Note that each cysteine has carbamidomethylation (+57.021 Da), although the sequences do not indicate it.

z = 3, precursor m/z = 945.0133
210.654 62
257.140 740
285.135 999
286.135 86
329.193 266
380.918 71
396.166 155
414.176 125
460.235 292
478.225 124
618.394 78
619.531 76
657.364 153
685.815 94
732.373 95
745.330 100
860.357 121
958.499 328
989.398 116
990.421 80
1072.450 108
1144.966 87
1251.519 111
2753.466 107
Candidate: no confident match
Observed mass: 2832.018 Da

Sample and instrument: Biological source: Xenopus tropicalis. Recorded for this sample: material: whole embryo lysate, soluble fraction; genotype: mink1 crispant; treatment: Cas9 with mink1 sgRNA injection; time: stage 12. Acquisition instrument: LTQ Orbitrap Elite.